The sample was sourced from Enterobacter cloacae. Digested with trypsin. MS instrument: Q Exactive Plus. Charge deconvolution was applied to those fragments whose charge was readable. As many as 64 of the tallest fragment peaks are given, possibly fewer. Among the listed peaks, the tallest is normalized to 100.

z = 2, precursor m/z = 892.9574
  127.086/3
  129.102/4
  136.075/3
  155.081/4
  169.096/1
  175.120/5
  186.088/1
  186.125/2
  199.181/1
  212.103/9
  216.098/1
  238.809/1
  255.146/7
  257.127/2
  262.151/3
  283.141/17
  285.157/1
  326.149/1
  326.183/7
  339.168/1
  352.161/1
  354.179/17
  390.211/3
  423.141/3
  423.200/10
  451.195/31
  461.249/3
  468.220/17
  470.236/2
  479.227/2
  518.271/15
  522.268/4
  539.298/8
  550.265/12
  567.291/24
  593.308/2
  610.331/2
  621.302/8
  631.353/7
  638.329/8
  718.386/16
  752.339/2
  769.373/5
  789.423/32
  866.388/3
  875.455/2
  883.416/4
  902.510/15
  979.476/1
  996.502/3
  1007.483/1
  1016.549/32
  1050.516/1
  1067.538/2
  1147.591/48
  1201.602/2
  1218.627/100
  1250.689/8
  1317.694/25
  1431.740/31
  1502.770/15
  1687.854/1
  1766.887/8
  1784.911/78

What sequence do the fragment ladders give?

The precursor m/z of 892.9574 at charge 2+ translates to a neutral mass of 1783.900 Da.

From a start of water plus a proton (19.018), the y ions read from the C-terminal end:
y1 175.120: +156.102 = R
y2 262.151: +87.031 = S
y3 390.211: +128.060 = Q
y4 461.249: +71.038 = A
y5 518.271: +57.022 = G
y6 631.353: +113.082 = L/I
y7 718.386: +87.033 = S
y8 789.423: +71.037 = A
y9 902.510: +113.087 = L/I
y10 1016.549: +114.039 = N
y11 1147.591: +131.042 = M
y12 1218.627: +71.036 = A
y13 1317.694: +99.067 = V
y14 1431.740: +114.046 = N
y15 1502.770: +71.030 = A
y? 1687.854: +185.084 = a gap that fits A + N, or G + Q (order open)
From the last y ion to the whole peptide (MH+): 97.05 = P

From the N-terminus, the b series, with one proton (1.007) as its origin:
b2 155.081: +154.074 = a gap that fits G + P (order open)
b3 212.103: +57.022 = G
b4 283.141: +71.038 = A
b5 354.179: +71.038 = A
b6 468.220: +114.041 = N
b7 567.291: +99.071 = V
b8 638.329: +71.038 = A
b9 769.373: +131.044 = M
b10 883.416: +114.043 = N
b11 996.502: +113.086 = L/I
b12 1067.538: +71.036 = A

b 155.081 plus y 1687.854 differs from the neutral mass plus two protons by 57.02 = G

PGGAANVAMNIASLGAQSR is the matched peptide, and its calculated mass is 1783.900 Da. These steps cannot tell L from I.

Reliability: 99%
Interpreted peaks: 175.12 (y1) | 262.15 (y2) | 390.21 (y3) | 461.25 (y4) | 518.27 (y5) | 631.35 (y6) | 718.39 (y7) | 789.42 (y8) | 902.51 (y9) | 1016.55 (y10) | 1147.59 (y11) | 1218.63 (y12) | 1317.69 (y13) | 1431.74 (y14) | 1502.77 (y15) | 1687.85 (y18) | 155.08 (b2) | 212.10 (b3) | 283.14 (b4) | 354.18 (b5) | 468.22 (b6) | 567.29 (b7) | 638.33 (b8) | 769.37 (b9) | 883.42 (b10) | 996.50 (b11) | 1067.54 (b12) | 1201.60 (y12-NH3) | 451.20 (b6-NH3) | 550.27 (b7-NH3) | 621.30 (b8-NH3) | 752.34 (b9-NH3) | 866.39 (b10-NH3) | 979.48 (b11-NH3) | 1050.52 (b12-NH3) | 127.09 (a2) | 255.15 (a4) | 326.18 (a5) | 539.30 (a7) | 610.33 (a8) | 1784.91 (p) | 186.09 (internal AN) | 216.10 (internal QS) | 257.13 (internal AAN) | 285.16 (internal ANV)